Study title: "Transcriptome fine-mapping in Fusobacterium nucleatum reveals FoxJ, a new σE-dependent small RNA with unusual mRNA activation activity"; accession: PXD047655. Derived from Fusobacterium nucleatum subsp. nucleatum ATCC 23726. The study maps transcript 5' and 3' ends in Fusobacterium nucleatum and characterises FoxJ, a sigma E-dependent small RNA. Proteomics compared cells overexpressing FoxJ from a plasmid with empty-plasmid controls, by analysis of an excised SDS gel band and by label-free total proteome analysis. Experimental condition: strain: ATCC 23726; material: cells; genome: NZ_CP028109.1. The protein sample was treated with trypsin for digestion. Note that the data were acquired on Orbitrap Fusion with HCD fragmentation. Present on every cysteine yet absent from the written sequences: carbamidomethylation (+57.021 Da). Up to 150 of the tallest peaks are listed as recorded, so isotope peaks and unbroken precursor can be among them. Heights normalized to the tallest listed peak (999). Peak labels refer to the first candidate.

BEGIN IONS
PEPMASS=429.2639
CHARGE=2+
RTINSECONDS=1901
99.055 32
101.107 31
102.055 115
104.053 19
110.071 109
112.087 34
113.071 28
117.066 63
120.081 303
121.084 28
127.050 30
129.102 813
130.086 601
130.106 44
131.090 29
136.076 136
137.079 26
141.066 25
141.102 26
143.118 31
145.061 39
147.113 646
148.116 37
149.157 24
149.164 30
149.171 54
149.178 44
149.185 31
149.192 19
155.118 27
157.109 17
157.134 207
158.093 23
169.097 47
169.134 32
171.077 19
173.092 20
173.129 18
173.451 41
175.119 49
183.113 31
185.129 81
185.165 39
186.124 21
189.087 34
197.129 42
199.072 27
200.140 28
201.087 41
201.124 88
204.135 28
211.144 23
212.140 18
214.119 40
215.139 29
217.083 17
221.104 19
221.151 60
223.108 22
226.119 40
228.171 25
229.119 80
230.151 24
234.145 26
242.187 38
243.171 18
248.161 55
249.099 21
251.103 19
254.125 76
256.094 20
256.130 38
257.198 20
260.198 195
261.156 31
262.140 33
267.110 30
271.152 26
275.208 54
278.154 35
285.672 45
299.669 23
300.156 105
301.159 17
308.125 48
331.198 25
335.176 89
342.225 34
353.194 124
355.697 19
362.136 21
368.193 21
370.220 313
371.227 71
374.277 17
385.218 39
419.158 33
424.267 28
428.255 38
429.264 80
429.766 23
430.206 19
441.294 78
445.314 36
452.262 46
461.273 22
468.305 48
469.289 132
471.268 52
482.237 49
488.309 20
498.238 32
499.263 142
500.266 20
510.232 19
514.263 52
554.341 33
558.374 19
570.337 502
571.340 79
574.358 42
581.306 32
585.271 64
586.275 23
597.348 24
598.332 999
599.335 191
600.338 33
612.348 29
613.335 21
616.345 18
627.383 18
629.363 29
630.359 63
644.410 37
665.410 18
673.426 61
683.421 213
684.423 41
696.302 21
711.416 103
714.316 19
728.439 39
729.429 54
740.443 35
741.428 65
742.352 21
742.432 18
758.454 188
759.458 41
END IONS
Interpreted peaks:
101.107	Imm-K
102.055	Imm-E
112.087	Imm-R-NH3
129.102	y1-H2O+
130.086	y1-NH3+
130.106	y1-H2O+ isotope
131.090	y1-NH3+ isotope
147.113	y1+
148.116	y1+ isotope
186.124	a2+
214.119	b2+
242.187	y2-H2O+
243.171	y2-NH3+
260.198	y2+
299.669	b5++
342.225	a3+
353.194	b3-NH3+
370.220	b3+
371.227	y3-H2O+
385.218	int. RVE
429.264	precursor++
429.766	precursor++ isotope
441.294	a4+
452.262	b4-NH3+
469.289	b4+
488.309	y4+
499.263	int. NRVE
500.266	int. NRVE isotope
570.337	a5+
571.340	a5+ isotope
581.306	b5-NH3+
598.332	b5+
599.335	b5+ isotope
600.338	b5+ 2nd isotope
627.383	y5-NH3+
644.410	y5+
683.421	a6+
684.423	a6+ isotope
711.416	b6+
740.443	y6-H2O+
741.428	y6-NH3+
742.432	y6-NH3+ isotope
758.454	y6+
759.458	y6+ isotope
ID: VNRVELK
Chance of being right: 0.99
Modified residues: none
Molecular formula: C37H68N12O11
Theoretical neutral mass: 856.5131 Da
Mass error: +0.2 ppm
Intensity explained: 60%
Organism: Fusobacterium nucleatum
Residues the ladder does not order: none